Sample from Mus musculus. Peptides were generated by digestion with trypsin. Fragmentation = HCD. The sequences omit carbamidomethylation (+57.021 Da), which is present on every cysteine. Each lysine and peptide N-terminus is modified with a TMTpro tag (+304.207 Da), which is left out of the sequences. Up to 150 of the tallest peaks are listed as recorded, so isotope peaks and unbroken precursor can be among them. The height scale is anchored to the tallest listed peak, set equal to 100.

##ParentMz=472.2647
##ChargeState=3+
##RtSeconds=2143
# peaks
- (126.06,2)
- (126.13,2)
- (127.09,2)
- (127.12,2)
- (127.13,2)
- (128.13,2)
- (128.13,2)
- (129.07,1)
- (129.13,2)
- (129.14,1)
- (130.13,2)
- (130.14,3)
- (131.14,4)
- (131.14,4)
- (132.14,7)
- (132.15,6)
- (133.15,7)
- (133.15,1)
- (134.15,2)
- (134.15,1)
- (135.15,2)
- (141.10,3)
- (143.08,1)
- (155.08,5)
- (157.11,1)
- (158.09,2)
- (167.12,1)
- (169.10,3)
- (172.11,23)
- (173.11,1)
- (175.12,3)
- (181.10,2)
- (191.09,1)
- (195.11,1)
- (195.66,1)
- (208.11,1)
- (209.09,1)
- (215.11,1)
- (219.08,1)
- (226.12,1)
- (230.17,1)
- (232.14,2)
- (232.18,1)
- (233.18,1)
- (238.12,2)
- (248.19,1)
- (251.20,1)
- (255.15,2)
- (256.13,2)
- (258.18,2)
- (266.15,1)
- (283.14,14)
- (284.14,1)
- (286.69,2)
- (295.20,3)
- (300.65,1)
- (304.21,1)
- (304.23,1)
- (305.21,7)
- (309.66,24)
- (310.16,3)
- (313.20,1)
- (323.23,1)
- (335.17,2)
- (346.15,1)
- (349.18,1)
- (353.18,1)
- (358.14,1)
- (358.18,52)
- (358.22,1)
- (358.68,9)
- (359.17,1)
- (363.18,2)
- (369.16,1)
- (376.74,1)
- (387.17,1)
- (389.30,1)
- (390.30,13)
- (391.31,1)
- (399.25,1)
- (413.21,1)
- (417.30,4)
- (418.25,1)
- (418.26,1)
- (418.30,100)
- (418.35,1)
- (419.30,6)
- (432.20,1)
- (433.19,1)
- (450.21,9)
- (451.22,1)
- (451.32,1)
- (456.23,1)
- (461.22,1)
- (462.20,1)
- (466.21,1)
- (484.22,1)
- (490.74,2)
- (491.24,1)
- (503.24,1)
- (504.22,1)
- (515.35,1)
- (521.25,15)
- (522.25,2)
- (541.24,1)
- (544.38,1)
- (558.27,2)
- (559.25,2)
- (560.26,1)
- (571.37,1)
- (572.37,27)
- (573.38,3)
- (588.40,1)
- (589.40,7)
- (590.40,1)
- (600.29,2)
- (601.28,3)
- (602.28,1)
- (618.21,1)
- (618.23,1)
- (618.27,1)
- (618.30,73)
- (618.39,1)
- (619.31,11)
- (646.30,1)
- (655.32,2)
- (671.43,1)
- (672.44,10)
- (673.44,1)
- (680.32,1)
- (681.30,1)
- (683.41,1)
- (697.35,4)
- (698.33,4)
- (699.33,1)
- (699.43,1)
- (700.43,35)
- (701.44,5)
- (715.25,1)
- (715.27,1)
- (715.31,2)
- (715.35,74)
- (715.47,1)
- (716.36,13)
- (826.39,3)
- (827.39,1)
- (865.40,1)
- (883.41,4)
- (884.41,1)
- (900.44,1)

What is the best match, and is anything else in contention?
LPGQPPASMGR
Match confidence: confident

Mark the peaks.
126.13 reporter ion, 127.09 int PG-CO, 127.12 reporter ion, 127.13 reporter ion, 128.13 reporter ion, 128.13 reporter ion, 129.13 reporter ion, 129.14 reporter ion, 130.13 reporter ion, 130.14 reporter ion, 131.14 reporter ion, 131.14 reporter ion, 132.14 reporter ion, 132.15 reporter ion, 133.15 reporter ion, 133.15 reporter ion, 134.15 reporter ion, 134.15 reporter ion, 135.15 reporter ion, 141.10 int PA-CO, 155.08 int PG, 157.11 y1-H2O+, 158.09 y1-NH3+, 167.12 int PP-CO, 169.10 int PA, 175.12 y1+, 191.09 int SM-CO, 195.11 int PP, 215.11 y2-NH3+, 219.08 int SM, 226.12 int QP, 232.14 y2+, 238.12 int PAS-H2O, 256.13 int PAS, 266.15 int PPA, 283.14 int PGQ, 284.14 int PGQ 13C, 300.65 y6-H2O++, 305.21 cleaved tag, 309.66 y6++, 310.16 y6++ 13C, 346.15 y3-NH3+, 349.18 y7-H2O++, 353.18 int PPAS, 358.18 y7++, 358.68 y7++ 13C, 363.18 y3+, 387.17 int PASM, 390.30 a1+, 391.31 a1+ 13C, 413.21 y8-H2O++, 418.30 b1+, 419.30 b1+ 13C, 432.20 y4-H2O+, 433.19 y4-NH3+, 450.21 y4+, 451.22 y4+ 13C, 484.22 int PPASM, 490.74 y10-NH3++, 491.24 y10-NH3++ 13C, 503.24 y5-H2O+, 504.22 y5-NH3+, 515.35 b2+, 521.25 y5+, 522.25 y5+ 13C, 541.24 int PPASMG, 544.38 a3+, 572.37 b3+, 573.38 b3+ 13C, 600.29 y6-H2O+, 601.28 y6-NH3+, 602.28 y6-NH3+ 13C, 618.30 y6+, 619.31 y6+ 13C, 672.44 a4+, 673.44 a4+ 13C, 683.41 b4-NH3+, 697.35 y7-H2O+, 698.33 y7-NH3+, 699.33 y7-NH3+ 13C, 700.43 b4+, 701.44 b4+ 13C, 715.35 y7+, 716.36 y7+ 13C, 826.39 y8-NH3+, 827.39 y8-NH3+ 13C, 883.41 y9-NH3+, 884.41 y9-NH3+ 13C, 900.44 y9+

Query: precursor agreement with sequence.
The computed m/z is 472.2647; the error is therefore 0.0 ppm.